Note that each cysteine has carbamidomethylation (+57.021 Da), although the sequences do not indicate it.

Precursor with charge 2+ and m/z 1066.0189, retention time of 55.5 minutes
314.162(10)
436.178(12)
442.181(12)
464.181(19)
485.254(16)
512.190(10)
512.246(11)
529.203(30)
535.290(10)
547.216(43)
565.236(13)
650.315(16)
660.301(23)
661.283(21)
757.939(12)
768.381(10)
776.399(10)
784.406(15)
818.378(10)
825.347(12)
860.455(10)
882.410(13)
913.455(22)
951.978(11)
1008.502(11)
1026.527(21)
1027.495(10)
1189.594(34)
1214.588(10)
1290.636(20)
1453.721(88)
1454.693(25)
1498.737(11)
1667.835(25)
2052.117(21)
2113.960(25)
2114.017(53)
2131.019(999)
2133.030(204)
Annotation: y3 +YFR (485.254), y6 +NGK (784.406), y7 +E (913.455), y8 +L (1026.527), y9 +Y (1189.594), y10 +T (1290.636), y11 +Y (1453.721), y13 +TI (1667.835), y16^2 +NFS (1008.502), b4 (464.181), b5 +T (565.236), b5-H2O (547.216), b6-H2O (660.301), b6-NH3 (661.283), p (2131.019)
ID: DNFSTIYTYLENGKYFR
Estimated confidence: 99%
Formula: C99H139N23O30 | Calculated mass: 2130.0058 Da | Matched intensity: 71% | Backbone bonds with an ion: 10 of 16 | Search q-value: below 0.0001 | Precursor neutral mass: 2130.023 Da | Order taken from the database: N2-S4, N12-K14, Y15-R17

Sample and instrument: Sample from Chryseobacterium nematophagum. Protease: trypsin. Instrument for these spectra: timsTOF HT.